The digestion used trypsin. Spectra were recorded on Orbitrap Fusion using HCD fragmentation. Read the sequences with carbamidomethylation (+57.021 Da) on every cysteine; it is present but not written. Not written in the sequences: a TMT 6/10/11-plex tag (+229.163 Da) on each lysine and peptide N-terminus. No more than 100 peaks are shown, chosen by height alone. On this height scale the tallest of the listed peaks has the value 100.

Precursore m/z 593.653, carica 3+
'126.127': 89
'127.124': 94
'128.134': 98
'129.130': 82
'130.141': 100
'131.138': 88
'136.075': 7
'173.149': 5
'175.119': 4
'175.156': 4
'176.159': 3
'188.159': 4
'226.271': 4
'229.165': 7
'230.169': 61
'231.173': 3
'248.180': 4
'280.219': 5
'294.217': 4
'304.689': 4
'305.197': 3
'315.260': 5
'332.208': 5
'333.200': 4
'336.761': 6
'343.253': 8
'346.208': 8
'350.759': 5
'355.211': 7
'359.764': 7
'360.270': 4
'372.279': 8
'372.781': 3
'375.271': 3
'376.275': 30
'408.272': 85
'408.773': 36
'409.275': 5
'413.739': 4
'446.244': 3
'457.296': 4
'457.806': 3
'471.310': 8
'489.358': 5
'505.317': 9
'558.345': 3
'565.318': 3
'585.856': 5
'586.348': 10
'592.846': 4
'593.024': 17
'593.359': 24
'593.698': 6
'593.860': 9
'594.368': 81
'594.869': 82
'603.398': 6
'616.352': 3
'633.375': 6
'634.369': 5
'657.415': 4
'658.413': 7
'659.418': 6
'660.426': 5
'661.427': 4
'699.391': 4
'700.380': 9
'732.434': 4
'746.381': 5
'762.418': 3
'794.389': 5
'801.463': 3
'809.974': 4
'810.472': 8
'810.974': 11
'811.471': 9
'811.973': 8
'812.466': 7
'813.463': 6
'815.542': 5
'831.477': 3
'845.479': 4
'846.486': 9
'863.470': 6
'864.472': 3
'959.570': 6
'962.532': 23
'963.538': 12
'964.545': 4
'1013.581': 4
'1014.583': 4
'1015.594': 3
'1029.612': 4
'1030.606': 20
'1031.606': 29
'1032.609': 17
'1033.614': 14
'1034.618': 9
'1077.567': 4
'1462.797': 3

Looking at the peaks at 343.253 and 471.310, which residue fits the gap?
Taking the difference yields 128.057, in agreement with glutamine (Q), residue mass 128.059.

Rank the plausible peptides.
LQHTYLCEEK
Posterior probability: 99%
Other candidates: none close

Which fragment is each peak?
y1 = 376.28; y2 = 505.32; y4 = 794.39; b1 = 343.25; b2 = 471.31; b3^2+ = 304.69; b4^2+ = 355.21; y3-18 = 616.35; b4-18^2+ = 346.21; a1 = 315.26; immonium Y = 136.08; cleaved tag = 230.17; reporter ion = 126.13; reporter ion = 127.12; reporter ion = 128.13; reporter ion = 129.13; reporter ion = 130.14; reporter ion = 131.14; cleaved tag iso1 = 231.17

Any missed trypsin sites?
No missed cleavages.

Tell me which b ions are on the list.
b1, b2, b3 and b4.